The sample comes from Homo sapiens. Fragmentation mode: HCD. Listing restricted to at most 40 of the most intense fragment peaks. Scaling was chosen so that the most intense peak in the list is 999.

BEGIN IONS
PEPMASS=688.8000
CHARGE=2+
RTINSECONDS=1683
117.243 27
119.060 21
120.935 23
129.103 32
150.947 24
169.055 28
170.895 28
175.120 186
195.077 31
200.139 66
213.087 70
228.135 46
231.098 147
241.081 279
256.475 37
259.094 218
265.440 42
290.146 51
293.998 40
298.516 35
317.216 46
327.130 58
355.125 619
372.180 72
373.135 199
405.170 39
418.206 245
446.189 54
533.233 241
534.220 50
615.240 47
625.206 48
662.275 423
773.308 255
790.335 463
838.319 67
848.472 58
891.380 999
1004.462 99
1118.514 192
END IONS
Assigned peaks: 175.120 y1, 290.146 y2, 418.206 y3, 533.233 y4, 662.275 y5, 790.335 y6, 891.380 y7, 446.189 y7^2+, 1004.462 y8, 1118.514 y9, 259.094 b2, 373.135 b3, 773.308 y6-NH3, 241.081 b2-H2O, 355.125 b3-H2O, 231.098 a2, 200.139 NL-CO internal, 228.135 NL internal
Best hit: EENLTQEN(deam)QDR
Assignment confidence: highly likely, 95%
PTMs: deamidation on N8
Chemical formula: C53H85N17O26
Intensity explained: 84%
Bond coverage: 9 of 10
Organism: Homo sapiens